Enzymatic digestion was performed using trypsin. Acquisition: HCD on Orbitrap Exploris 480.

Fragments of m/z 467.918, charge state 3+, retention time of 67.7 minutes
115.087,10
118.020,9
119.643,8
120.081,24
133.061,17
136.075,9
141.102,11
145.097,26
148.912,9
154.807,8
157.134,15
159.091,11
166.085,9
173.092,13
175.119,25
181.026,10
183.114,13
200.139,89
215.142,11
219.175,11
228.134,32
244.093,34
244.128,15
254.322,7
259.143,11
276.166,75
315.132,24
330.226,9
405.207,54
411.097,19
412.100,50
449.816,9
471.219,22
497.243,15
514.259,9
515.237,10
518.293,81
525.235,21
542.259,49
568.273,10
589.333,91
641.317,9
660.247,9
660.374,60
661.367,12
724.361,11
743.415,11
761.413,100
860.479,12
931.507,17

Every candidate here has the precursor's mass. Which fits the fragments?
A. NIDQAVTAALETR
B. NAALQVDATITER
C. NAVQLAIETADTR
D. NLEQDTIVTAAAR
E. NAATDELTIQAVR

Answer: A (NIDQAVTAALETR).

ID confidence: firm, 99%
What each peak is: internal TA-CO 145.097, internal TA 173.092, y1 175.119, a2 200.139, b2 228.134, internal DQ 244.093, internal TAA 244.128, y2-NH3 259.143, y2 276.166, internal DQA 315.132, y3 405.207, b4 471.219, a5 514.259, y4 518.293, b5-NH3 525.235, b5 542.259, y5 589.333, b6 641.317, y6 660.374, b7-H2O 724.361, y7-H2O 743.415, y7 761.413, y8 860.479, y9 931.507